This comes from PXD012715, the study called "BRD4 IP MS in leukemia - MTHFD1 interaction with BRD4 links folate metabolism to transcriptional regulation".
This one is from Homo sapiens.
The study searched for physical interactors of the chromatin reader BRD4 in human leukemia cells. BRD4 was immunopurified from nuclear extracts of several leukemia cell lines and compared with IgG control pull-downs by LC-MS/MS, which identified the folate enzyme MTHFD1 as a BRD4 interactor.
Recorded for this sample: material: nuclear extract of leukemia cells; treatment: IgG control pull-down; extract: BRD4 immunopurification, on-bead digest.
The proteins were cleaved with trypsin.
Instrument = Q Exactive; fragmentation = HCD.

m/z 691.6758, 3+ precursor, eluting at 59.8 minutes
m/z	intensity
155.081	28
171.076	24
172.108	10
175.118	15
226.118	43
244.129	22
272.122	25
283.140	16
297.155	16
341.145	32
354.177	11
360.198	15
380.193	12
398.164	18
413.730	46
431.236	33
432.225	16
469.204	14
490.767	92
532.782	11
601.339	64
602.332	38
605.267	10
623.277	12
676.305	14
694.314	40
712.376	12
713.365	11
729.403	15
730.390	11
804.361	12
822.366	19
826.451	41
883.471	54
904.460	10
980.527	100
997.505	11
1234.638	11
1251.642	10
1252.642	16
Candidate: GSPGADGPAGAPGTPGPQGIAGQR
Confidence in the match: 0.90
Modified residues: none; Precursor mass error: +1.0 ppm; Share of listed intensity explained: 66%; Backbone bonds with an ion: 8 of 23; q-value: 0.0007; Stretches of unproven order: G1-T14, G19-I20, G22-Q23
Explained peaks:
980.527 y10
490.767 y10 2+
601.339 y6
883.471 y9
413.730 y8 2+
226.118 internal-PQ
826.451 y8
431.236 y4
341.145 internal-PGAD
155.081 internal-PG
398.164 internal-PGADG
283.140 internal-GPQ
297.155 internal-PAGA
729.403 y7
175.118 y1
360.198 y3
380.193 internal-PGPQ
712.376 y7-NH3
532.782 y11-NH3 2+